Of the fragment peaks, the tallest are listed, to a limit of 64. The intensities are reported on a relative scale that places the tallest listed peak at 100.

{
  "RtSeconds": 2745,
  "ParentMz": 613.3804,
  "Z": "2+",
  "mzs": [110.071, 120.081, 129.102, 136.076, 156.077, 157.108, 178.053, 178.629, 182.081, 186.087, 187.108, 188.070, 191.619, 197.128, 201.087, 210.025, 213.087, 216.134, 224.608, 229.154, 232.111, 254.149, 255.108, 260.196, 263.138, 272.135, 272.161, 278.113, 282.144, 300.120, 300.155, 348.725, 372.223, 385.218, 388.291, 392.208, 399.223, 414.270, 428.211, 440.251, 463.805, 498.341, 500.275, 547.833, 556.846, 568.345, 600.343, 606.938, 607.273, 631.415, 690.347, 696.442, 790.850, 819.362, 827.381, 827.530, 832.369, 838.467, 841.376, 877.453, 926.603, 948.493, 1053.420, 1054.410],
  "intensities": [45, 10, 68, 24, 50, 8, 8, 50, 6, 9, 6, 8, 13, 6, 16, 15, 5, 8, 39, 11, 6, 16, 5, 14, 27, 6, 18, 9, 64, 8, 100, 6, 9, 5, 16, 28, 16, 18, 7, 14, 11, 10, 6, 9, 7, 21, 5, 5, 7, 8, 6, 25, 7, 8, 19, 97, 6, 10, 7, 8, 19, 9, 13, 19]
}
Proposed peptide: [Acetyl]-ASVVPVKDKKL
Est. probability: 99%
Chemical formula: C56H100N14O16
Theoretical neutral mass: 1224.7442 Da
Share of listed intensity explained: 43%
Backbone bonds with an ion: 7 of 10
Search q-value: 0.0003
Stretches of unproven order: A1-S2, P5-V6, K7-D8
Explained peaks: 201.09 [b2] | 260.20 [y2] | 272.16 [a3] | 282.14 [b3-H2O] | 300.16 [b3] | 372.22 [int(KDK)] | 388.29 [y3] | 399.22 [b4] | 414.27 [y7(2+)] | 440.25 [int(PVKD)] | 463.81 [y8(2+)] | 547.83 [b10(2+)] | 568.35 [int(PVKDK)] | 631.42 [y5] | 696.44 [int(PVKDKK)] | 827.53 [y7] | 838.47 [b8] | 926.60 [y8]

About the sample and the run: Biological source: Homo sapiens. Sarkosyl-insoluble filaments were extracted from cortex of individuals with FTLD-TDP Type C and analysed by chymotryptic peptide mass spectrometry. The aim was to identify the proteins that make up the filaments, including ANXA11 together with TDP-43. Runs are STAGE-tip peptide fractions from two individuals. Protein digestion was performed with chymotrypsin. Mass spectrometer Q Exactive Plus, fragmentation HCD.